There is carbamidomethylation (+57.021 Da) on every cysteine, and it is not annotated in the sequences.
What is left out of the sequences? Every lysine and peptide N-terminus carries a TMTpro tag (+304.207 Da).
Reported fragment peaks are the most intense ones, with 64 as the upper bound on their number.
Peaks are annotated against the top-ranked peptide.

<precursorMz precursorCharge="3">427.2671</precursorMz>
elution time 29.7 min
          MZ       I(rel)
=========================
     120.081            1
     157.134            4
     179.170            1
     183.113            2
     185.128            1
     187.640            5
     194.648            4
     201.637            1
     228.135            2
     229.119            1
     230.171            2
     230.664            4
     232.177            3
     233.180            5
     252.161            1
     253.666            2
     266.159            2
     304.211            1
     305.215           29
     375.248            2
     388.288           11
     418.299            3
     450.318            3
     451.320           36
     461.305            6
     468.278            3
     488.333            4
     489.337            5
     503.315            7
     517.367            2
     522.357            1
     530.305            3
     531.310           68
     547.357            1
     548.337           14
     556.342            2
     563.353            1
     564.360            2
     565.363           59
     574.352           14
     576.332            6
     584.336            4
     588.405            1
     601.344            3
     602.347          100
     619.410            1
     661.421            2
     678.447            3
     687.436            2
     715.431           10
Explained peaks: y1 (451.320); y3 (565.363); y4 (678.447); y5 2+ (375.248); b2 (531.310); b3 (602.347); b4 (715.431); y3-H2O (547.357); y3-NH3 (548.337); y4-NH3 (661.421); b3-H2O (584.336); a2 (503.315); a3 (574.352); a4 (687.436); internal AL-CO (157.134); internal AL (185.128); internal LGG (228.135); intact tag (305.215)
Candidates:
#1 EPALGGK (55%)
Measured neutral mass: 1278.779 Da

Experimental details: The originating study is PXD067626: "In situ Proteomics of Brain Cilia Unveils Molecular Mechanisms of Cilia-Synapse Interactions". The biological source of the sample is Mus musculus. Experimental condition: extract: streptavidin-enriched biotinylated proteins; fraction: fraction 6. The protease here was trypsin. Peptide fragmentation: HCD.